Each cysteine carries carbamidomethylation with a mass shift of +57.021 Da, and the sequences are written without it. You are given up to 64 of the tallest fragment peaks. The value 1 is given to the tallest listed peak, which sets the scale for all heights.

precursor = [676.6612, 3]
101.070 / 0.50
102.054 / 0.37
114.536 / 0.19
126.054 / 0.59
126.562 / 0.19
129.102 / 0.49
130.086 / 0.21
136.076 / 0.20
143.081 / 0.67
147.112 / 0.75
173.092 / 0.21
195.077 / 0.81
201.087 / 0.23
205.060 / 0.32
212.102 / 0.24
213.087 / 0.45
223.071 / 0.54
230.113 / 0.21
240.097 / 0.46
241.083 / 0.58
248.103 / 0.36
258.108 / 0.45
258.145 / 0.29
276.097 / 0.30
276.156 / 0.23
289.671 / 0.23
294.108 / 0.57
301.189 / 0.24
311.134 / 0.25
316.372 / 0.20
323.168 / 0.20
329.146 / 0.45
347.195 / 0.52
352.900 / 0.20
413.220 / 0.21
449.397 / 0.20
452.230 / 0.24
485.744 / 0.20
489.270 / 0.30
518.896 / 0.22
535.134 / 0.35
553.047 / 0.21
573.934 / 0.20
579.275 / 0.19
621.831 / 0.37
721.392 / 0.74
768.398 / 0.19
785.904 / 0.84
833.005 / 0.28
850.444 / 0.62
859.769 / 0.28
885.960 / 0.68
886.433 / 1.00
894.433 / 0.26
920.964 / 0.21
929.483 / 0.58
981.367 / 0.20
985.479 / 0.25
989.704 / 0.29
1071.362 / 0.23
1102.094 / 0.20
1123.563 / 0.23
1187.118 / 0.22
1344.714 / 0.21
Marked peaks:
| m/z | ion |
|---|---|
| 147.11 | y(1) +K |
| 276.16 | y(2) +E |
| 347.20 | y(3) +A |
| 489.27 | y(5) +AA |
| 621.83 | y(12)++ |
| 721.39 | y(14)++ +QA |
| 785.90 | y(15)++ +E |
| 258.11 | b(2) +(+42.01)-QS |
| 329.15 | b(3) +A |
| 129.10 | y(1)-H2O |
| 130.09 | y(1)-NH3 |
| 258.15 | y(2)-H2O |
| 240.10 | b(2)-H2O |
| 241.08 | b(2)-NH3 |
| 311.13 | b(3)-H2O |
| 143.08 | a(1) |
| 230.11 | a(2) |
| 101.07 | immonium Q |
| 102.05 | immonium E |
Proposed sequence: (+42.01)-QSAEEQAQARAQAQAAAEK 0.99
Molecular formula: C81H134N28O33
Precursor mass error: -2.5 ppm
Intensity explained: 38%
Protein's organism: Homo sapiens
Observed mass: 2026.962 Da

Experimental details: Origin (species): Homo sapiens. Enzyme: trypsin. Peptides were fragmented with HCD.